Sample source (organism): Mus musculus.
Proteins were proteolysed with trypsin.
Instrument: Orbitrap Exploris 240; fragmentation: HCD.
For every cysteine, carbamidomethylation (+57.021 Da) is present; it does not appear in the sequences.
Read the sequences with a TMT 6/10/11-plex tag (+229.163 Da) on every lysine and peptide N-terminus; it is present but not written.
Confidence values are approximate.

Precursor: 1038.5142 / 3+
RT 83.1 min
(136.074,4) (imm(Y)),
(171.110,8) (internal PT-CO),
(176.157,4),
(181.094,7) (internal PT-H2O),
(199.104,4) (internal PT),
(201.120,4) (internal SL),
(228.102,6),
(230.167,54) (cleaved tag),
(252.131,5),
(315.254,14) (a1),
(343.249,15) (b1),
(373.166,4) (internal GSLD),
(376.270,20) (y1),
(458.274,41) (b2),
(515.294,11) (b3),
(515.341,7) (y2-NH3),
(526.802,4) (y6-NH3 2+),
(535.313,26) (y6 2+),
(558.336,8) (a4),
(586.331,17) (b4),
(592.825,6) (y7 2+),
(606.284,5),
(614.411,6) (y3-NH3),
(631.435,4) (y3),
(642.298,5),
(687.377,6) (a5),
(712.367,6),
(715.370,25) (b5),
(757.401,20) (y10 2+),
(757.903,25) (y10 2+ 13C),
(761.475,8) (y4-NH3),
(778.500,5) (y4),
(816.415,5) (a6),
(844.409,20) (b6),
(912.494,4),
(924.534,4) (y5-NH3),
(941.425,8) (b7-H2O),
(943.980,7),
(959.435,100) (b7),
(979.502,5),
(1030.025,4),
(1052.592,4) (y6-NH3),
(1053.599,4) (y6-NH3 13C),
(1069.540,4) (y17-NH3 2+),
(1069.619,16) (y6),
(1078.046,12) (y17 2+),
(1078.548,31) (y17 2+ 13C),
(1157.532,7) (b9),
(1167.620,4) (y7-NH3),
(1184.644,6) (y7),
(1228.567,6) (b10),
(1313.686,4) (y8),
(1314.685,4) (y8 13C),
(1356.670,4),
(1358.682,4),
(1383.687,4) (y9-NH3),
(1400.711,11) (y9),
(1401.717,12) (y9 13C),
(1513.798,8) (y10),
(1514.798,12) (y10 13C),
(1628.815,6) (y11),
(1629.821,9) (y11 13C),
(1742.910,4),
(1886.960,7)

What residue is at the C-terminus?
Lysine, i.e. K.

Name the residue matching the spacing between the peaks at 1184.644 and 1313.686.
The two peaks differ by 129.042; this matches glutamate (E), residue mass 129.043.

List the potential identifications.
IDGAEEDPTAGSLDLSEDQYFVRK (99%)

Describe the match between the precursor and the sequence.
The theoretical m/z is 1038.5275, which gives an error of -12.8 ppm.

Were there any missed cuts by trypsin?
The enzyme failed to cut after R23, giving a count of 1.

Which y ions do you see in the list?
y1, y3, y4, y6, y7, y8, y9, y10, y11 and y17.

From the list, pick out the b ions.
b1, b2, b3, b4, b5, b6, b7, b9 and b10.